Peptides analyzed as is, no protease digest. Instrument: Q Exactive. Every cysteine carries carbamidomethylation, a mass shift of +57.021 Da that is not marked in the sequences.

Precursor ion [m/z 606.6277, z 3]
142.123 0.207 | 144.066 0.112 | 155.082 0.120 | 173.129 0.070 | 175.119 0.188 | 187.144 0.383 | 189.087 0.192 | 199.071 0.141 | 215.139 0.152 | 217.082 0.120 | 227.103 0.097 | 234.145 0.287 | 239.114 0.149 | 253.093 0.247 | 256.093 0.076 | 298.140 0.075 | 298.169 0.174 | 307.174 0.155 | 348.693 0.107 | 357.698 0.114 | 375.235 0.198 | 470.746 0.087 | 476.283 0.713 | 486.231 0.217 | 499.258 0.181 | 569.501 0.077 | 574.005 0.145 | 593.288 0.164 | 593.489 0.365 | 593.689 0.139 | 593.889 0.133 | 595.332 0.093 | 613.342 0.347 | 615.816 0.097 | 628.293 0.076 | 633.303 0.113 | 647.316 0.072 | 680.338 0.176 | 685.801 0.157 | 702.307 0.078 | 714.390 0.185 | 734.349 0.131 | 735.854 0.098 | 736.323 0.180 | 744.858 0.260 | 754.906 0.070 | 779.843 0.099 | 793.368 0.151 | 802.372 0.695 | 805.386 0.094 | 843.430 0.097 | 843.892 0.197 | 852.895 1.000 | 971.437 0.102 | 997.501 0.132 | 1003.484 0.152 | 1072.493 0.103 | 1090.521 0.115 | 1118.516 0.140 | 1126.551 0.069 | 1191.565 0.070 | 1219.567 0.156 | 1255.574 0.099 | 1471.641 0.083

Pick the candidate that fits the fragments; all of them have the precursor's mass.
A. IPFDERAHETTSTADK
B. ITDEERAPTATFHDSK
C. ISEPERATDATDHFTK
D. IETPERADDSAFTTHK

Option B, ITDEERAPTATFHDSK.

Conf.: 99%
Labelled peaks:
187.144,a2
215.139,b2
234.145,y2
486.231,y4
593.288,b11^2
615.816,y11^2
633.303,y5
680.338,y12^2
734.349,y6
735.854,y13-18^2
744.858,y13^2
793.368,y14-18^2
802.372,y14^2
805.386,y7
843.892,y15-18^2
852.895,y15^2
1003.484,y9